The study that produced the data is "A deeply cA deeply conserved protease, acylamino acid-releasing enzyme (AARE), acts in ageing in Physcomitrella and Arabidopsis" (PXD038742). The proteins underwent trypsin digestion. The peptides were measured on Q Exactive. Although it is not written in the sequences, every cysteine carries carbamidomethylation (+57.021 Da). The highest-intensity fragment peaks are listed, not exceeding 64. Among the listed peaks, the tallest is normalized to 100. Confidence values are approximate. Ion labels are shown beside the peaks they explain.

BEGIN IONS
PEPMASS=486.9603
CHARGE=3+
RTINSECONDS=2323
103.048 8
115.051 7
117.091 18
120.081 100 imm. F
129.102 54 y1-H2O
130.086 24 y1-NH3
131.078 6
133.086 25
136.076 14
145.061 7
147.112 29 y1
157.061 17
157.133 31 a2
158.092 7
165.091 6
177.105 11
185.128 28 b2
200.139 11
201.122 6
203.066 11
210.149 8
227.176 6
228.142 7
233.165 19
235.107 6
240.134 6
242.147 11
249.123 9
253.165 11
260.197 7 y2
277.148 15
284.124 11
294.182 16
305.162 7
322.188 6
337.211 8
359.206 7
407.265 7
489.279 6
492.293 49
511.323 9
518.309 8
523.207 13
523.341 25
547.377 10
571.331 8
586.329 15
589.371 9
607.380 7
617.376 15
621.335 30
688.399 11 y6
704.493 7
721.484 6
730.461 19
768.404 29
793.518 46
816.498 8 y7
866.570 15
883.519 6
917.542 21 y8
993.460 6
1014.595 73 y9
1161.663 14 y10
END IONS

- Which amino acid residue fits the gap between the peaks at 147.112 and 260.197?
  With a residue mass of 113.084, leucine or isoleucine (L/I) matches the gap of 113.085.

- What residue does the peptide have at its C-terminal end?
  Lysine, i.e. K.

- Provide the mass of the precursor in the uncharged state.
  Evaluating 3 × (m/z − 1.00728) gives 1457.859 Da.

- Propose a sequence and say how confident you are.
  IALFPTKNNVTLK [0.99]

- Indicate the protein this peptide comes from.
  Protein TIC 214 (TIC214, Q6YXP5, Physcomitrium patens), residues 709 to 721; the same sequence is also encoded elsewhere (other genes: 1).

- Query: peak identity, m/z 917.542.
  That's y8 at m/z 917.542, in other words the last 8 residues (TKNNVTLK), charge 1+.

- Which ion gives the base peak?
  Peak at m/z 120.081, assigned imm. F: the immonium ion of phenylalanine.

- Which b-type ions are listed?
  b2.